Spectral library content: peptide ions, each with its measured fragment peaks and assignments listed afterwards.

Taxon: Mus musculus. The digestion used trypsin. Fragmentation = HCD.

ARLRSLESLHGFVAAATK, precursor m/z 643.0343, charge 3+
  [945.449, 10]
  [867.358, 13]
  [840.470, 10] b16++
  [826.473, 9]
  [804.952, 15] b15++
  [790.956, 9]
  [782.387, 14]
  [769.436, 19] b14++
  [733.914, 10] b13++
  [721.290, 4]
  [719.917, 15]
  [684.382, 21] b12++
  [675.870, 4] b12-NH3++
  [670.384, 14]
  [637.031, 7] prec-H2O+++
  [625.300, 32]
  [625.256, 6]
  [610.846, 19] b11++
  [607.245, 8]
  [602.334, 9] b11-NH3++
  [582.336, 5] b10++
  [551.316, 4]
  [538.227, 23]
  [513.807, 4] b9++
  [513.291, 16]
  [510.231, 4]
  [489.611, 15]
  [480.280, 16]
  [466.176, 9]
  [456.589, 22]
  [451.249, 4] y9++
  [447.258, 16]
  [439.157, 20]
  [407.567, 35]
  [395.138, 25]
  [388.559, 9]
  [351.134, 8]
  [327.133, 4]
  [324.130, 12]
  [317.219, 16]
  [304.128, 7]
  [299.140, 22]
  [258.145, 16]
  [255.619, 4]
  [253.093, 25]
  [248.161, 26] y2
  [235.108, 8]
  [230.150, 9] y2-H2O
  [226.082, 4]
  [207.113, 15]
  [204.135, 22]
  [201.124, 4]
  [199.181, 9]
  [187.144, 10]
  [187.108, 4] y4-NH3++
  [186.124, 4]
  [147.113, 49] y1
  [136.076, 100]
  [133.043, 10]
  [130.086, 28] y1-NH3
  [129.103, 49] y1-H2O
  [120.081, 46] Imm-F
  [110.072, 23] Imm-H
  [101.071, 14]
ID confidence: 99%

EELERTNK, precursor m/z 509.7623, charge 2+
  [889.475, 13] y7
  [872.409, 15] b7
  [855.385, 17] b7-NH3
  [854.399, 16] b7-H2O
  [826.406, 6]
  [760.431, 66] y6
  [757.397, 9]
  [743.409, 17] y6-NH3
  [742.422, 6] y6-H2O
  [740.360, 9] b6-H2O
  [712.363, 8]
  [647.347, 40] y5
  [646.326, 5]
  [644.265, 5]
  [639.310, 10] b5-H2O
  [632.337, 20]
  [630.321, 25] y5-NH3
  [629.340, 10] y5-H2O
  [615.310, 10]
  [614.326, 7]
  [612.313, 15]
  [519.252, 9]
  [518.305, 20] y4
  [502.226, 7]
  [501.282, 12] y4-NH3
  [500.757, 36] prec-H2O++
  [492.244, 6]
  [491.751, 7]
  [483.267, 6]
  [445.240, 6] y7++
  [436.235, 9] y7-H2O++
  [435.744, 5]
  [399.235, 5] int LER
  [390.209, 8]
  [380.719, 16] y6++
  [373.183, 6]
  [370.195, 11]
  [362.204, 6] y3
  [354.166, 10] b3-H2O
  [269.124, 5]
  [261.156, 10] y2
  [261.144, 6]
  [259.093, 33] b2
  [244.129, 9] y2-NH3
  [243.134, 11] int EL
  [241.082, 33] b2-H2O
  [231.098, 64] a2
  [226.119, 18]
  [215.139, 9] int EL-CO
  [213.087, 27]
  [209.092, 7]
  [197.129, 6]
  [195.077, 32]
  [187.072, 9]
  [168.066, 5]
  [167.082, 16]
  [159.077, 5]
  [148.061, 7]
  [147.113, 33] y1
  [130.086, 36] y1-NH3
  [130.050, 6]
  [129.102, 100] y1-H2O
  [129.066, 16]
  [102.055, 42] a1
ID confidence: 99%

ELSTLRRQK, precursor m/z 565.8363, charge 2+
  [1031.525, 2]
  [916.487, 2]
  [888.537, 2] y7
  [871.511, 13] y7-NH3
  [856.496, 2] b7
  [854.483, 5]
  [853.500, 2]
  [784.477, 4] y6-NH3
  [767.452, 2]
  [743.416, 8]
  [718.420, 2]
  [683.431, 4] y5-NH3
  [656.382, 3]
  [572.355, 2]
  [570.347, 3] y4-NH3
  [557.322, 17] prec-NH3++
  [556.830, 14] prec-H2O++
  [555.334, 3]
  [553.320, 2]
  [548.811, 2]
  [548.318, 8]
  [543.822, 2]
  [501.788, 100]
  [501.314, 9] y8++
  [492.779, 12] b8++
  [479.277, 6]
  [478.786, 2]
  [442.251, 2]
  [437.759, 17]
  [437.267, 11]
  [436.259, 4] y7-NH3++
  [431.272, 3] y3
  [428.753, 12] b7++
  [419.748, 2] b7-H2O++
  [414.756, 2]
  [414.242, 1] y3-NH3
  [395.193, 3]
  [377.182, 2]
  [373.237, 2]
  [312.155, 3] b3-H2O
  [294.144, 1]
  [258.144, 3] y2-NH3
  [257.161, 2] y2-H2O
  [252.109, 2]
  [243.134, 5] b2
  [235.119, 2]
  [225.123, 4] b2-H2O
  [215.139, 38] a2
  [204.134, 3]
  [197.129, 8]
  [185.165, 1]
  [175.119, 2]
  [171.077, 2]
  [169.097, 3]
  [161.092, 1]
  [147.113, 6] y1
  [141.066, 3]
  [130.086, 6] y1-NH3
  [129.102, 10] y1-H2O
  [129.066, 2]
  [110.072, 11]
  [102.055, 5] a1
ID confidence: 98%

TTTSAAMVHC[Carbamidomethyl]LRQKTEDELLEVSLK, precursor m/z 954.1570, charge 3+
  [1330.186, 16]
  [1279.657, 14]
  [1200.115, 13] y20++
  [1164.598, 10] y19++
  [1107.542, 14]
  [1107.030, 5]
  [1099.078, 12] y18++
  [1049.557, 27] y17++
  [1036.514, 12]
  [981.018, 12] y16++
  [930.547, 12] y8
  [900.425, 5] b9
  [887.121, 5]
  [853.774, 10]
  [853.440, 5]
  [827.403, 5]
  [824.431, 5]
  [801.504, 9] y7
  [688.421, 9] y6
  [575.341, 22] y5
  [515.246, 15] b6-H2O
  [497.236, 16]
  [446.297, 32] y4
  [444.209, 15] b5-H2O
  [426.199, 16]
  [408.188, 11]
  [395.202, 5]
  [373.171, 19] b4-H2O
  [355.161, 13]
  [347.229, 59] y3
  [343.161, 6]
  [331.162, 12] int TSAA
  [325.151, 5]
  [313.150, 10]
  [286.140, 42] b3-H2O
  [268.129, 15]
  [260.197, 31] y2
  [260.124, 14] int TSA
  [243.134, 10] int EL
  [242.113, 25] int TSA-H2O
  [240.134, 10]
  [230.114, 11] int SAA
  [224.103, 6]
  [215.140, 5] y4-NH3++
  [207.113, 5]
  [203.103, 60] b2
  [201.123, 5] int SL
  [199.181, 5]
  [189.087, 6] int TS
  [185.092, 75] b2-H2O
  [175.108, 75] a2
  [173.129, 11] int SL-CO
  [171.077, 13] int TS-H2O
  [159.077, 13] int SA
  [157.097, 28]
  [147.113, 68] y1
  [141.066, 5] int SA-H2O
  [136.076, 11]
  [130.086, 100] y1-NH3
  [129.102, 46] y1-H2O
  [120.081, 24]
  [112.076, 13]
  [110.072, 23] Imm-H
  [104.053, 5] Imm-M
ID confidence: 99%